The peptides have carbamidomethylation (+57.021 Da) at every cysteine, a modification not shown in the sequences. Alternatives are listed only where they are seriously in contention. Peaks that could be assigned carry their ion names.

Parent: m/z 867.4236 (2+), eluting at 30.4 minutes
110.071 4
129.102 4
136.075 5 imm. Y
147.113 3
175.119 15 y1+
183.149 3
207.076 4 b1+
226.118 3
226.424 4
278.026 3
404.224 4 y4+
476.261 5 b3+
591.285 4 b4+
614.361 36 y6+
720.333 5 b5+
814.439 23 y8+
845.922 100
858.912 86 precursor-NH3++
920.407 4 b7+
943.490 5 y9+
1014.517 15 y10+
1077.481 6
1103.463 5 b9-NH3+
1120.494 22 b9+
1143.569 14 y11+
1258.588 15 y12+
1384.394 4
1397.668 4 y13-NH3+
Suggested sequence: [Carbamyl]-YLRDEAEAEPLGTAR, very likely, 90%
Molecular formula: C73H116N22O27; Monoisotopic mass: 1732.8380 Da; Mass error: -3.1 ppm; Explained intensity: 67%; Source protein: Polyprenol dehydrogenase (Dhrsx, Q8VBZ0); Position in protein: 293-307; Residues the ladder does not order: L2-R3, A8-E9, P10-L11, G12-A14

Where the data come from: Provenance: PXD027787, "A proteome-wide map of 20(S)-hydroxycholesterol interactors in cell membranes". The material is from Mus musculus. A biotinylated, photoreactive chemoproteomics probe mimicking the osteogenic oxysterol 20(S)-hydroxycholesterol was used to map its protein interactors in membranes of living mouse fibroblasts. Probe pulldowns with competition by 20(S)-hydroxycholesterol and related sterols were quantified by TMT multiplexing or label-free analysis. Sample conditions: strain: NIH3T3; material: cell lysate; extract: biotinylated 20(S)-hydroxycholesterol probe pulldown. enzyme=trypsin. The data were collected using HCD fragmentation.